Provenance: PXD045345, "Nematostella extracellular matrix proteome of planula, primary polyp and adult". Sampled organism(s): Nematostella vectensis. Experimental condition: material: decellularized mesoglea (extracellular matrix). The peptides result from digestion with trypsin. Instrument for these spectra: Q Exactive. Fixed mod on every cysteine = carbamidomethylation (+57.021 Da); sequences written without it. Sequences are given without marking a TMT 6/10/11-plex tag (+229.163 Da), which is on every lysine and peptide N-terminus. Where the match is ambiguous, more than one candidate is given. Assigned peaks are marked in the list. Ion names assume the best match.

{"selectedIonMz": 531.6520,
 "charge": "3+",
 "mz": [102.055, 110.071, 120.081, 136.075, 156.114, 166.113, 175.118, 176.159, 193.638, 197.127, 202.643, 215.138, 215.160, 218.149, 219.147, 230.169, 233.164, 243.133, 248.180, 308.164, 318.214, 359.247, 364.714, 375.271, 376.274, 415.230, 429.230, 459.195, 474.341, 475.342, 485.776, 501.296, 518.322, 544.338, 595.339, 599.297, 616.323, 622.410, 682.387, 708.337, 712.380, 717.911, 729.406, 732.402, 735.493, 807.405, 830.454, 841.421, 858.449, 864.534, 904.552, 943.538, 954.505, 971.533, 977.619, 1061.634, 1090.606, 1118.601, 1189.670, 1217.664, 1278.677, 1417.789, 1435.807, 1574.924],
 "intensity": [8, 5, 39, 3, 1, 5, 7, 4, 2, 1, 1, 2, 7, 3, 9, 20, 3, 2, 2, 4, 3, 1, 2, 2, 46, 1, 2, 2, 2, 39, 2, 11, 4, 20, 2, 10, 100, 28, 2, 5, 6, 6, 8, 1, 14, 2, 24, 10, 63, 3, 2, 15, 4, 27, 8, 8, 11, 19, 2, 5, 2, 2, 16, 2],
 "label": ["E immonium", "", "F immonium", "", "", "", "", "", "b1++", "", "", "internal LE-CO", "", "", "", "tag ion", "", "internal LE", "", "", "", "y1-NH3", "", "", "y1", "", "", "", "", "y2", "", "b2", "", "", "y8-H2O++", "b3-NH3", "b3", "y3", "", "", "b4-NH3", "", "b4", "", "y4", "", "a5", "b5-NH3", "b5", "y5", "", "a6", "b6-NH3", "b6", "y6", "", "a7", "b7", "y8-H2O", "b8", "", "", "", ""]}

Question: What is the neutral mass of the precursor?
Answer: 1591.934 Da, where the mass equals 3 times (m/z − 1.00728).

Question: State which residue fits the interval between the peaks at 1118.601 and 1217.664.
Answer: The gap amounts to 99.063; the matching residue is valine (V) at residue mass 99.068.

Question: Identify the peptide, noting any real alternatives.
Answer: RDDLELFVK
Est. probability: 0.99

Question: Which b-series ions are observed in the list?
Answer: b1, b2, b3, b4, b5, b6, b7 and b8.